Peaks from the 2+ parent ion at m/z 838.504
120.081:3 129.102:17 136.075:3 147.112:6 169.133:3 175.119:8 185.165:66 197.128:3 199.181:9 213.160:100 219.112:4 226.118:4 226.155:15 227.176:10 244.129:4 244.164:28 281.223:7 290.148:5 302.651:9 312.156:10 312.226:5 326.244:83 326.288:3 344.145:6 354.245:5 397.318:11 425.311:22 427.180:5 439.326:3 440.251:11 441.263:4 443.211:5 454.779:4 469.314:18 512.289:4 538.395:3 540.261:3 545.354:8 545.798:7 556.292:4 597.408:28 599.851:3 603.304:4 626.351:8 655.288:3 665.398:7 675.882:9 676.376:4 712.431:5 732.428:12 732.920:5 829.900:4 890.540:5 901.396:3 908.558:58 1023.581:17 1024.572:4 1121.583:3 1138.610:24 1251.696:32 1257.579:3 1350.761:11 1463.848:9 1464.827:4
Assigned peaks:
* 147.112 = y1
* 244.164 = y2
* 469.314 = y4
* 597.408 = y5
* 712.431 = y6
* 908.558 = y8
* 454.779 = y8^2
* 1023.581 = y9
* 512.289 = y9^2
* 1138.610 = y10
* 1251.696 = y11
* 626.351 = y11^2
* 1350.761 = y12
* 675.882 = y12^2
* 1463.848 = y13
* 732.428 = y13^2
* 213.160 = b2
* 326.244 = b3
* 425.311 = b4
* 538.395 = b5
* 129.102 = y1-H2O
* 226.155 = y2-H2O
* 890.540 = y8-H2O
* 1121.583 = y10-NH3
* 185.165 = a2
* 397.318 = a4
* 169.133 = PV-CO internal
* 197.128 = PV internal
* 199.181 = IL-CO internal
* 227.176 = IL internal
* 244.129 = DK internal
* 312.156 = DPV internal
* 344.145 = IDD internal
* 427.180 = DDPV internal
* 439.326 = ILVI internal
* 440.251 = PVDK internal
* 443.211 = VIDD internal
* 665.398 = PVDKPK internal
Ranked matches: {"VILVIDDPVDKPKPK": "99%"}
Molecular formula: C78H134N18O22; Calculated monoisotopic mass: 1674.9920 Da; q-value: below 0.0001; From protein: Synaptotagmin 2 (EmuJ_001009500, A0A068YJD2); Protein positions: 140-154; Neutral mass: 1674.993 Da

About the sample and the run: The sample was prepared from Echinococcus multilocularis. The study characterises the proteome of in vitro grown Echinococcus multilocularis metacestodes, comparing vesicle tissue, vesicle fluid and conditioned culture medium, plus vesicle fluid from infected mice, and uses targeted proteomics to follow uptake of HA-tagged antigen B subunits. The sample: material: metacestode vesicle tissue; method: nanoLC C18, Q Exactive, data-dependent label-free. Proteins were digested with trypsin. The spectra were recorded with HCD fragmentation.